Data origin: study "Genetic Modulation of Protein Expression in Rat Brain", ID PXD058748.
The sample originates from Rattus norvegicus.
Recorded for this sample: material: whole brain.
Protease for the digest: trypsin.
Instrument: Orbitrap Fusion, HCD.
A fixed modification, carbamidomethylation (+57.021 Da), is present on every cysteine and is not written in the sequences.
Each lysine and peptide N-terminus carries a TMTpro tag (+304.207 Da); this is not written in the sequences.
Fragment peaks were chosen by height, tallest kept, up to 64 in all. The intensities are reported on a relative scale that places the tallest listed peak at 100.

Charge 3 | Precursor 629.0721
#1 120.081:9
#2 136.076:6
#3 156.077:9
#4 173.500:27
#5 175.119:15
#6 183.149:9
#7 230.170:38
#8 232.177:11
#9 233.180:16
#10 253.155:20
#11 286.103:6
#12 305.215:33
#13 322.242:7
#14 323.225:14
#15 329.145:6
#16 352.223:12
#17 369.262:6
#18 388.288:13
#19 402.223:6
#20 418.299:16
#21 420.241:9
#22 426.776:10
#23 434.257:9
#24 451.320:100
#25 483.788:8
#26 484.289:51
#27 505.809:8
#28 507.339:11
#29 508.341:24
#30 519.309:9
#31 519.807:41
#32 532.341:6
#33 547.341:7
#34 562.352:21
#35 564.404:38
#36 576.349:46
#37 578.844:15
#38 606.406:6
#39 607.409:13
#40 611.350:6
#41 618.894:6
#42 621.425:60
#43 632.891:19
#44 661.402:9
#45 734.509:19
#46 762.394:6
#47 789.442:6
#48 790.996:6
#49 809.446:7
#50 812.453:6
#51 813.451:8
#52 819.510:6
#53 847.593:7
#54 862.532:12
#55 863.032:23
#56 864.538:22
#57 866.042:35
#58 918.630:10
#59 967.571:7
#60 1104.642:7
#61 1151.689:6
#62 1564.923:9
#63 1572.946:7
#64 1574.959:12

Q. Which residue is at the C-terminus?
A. K, that is, lysine.

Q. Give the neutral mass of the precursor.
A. It comes to 1884.194 Da, via (m/z − 1.00728) × 3.

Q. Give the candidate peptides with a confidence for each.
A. KDDALIGLK
Confidence: 0.99

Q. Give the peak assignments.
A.
- y1+, 451.32
- y2+, 564.40
- y3+, 621.43
- y4+, 734.51
- y5+, 847.59
- y6+, 918.63
- b1++, 369.26
- b2++, 426.78
- b3+, 967.57
- b3++, 484.29
- b4++, 519.81
- b5+, 1151.69
- b5++, 576.35
- b6++, 632.89
- b7++, 661.40
- intact tag, 305.22

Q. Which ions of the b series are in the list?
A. b1, b2, b3, b4, b5, b6 and b7.